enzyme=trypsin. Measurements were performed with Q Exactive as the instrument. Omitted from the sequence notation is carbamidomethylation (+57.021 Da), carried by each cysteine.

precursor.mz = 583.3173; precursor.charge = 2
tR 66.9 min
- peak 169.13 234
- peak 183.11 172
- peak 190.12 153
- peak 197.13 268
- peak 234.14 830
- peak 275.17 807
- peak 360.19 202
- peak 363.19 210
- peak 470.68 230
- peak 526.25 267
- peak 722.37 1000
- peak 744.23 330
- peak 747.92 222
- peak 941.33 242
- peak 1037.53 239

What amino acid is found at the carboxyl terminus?
It is lysine (K).

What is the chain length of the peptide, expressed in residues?
The peptide is 10 residues long.

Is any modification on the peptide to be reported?
No, none.

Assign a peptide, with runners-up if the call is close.
* KAMLPVYESK - 99%

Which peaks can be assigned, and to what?
722.37 (y6), 234.14 (y2), 197.13 (int. PV), 526.25 (y4), 1037.53 (y9), 169.13 (int. PV-CO), 363.19 (y3), 360.19 (int. PVY), 183.11 (b2-NH3)

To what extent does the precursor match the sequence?
With a calculated m/z of 583.3179, the error comes to -1.1 ppm.

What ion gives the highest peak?
The signal at m/z 722.37 is annotated y6: the last 6 residues (PVYESK), charge 1+.

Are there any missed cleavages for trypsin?
1 altogether: after K1.

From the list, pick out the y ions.
y2, y3, y4, y6 and y9.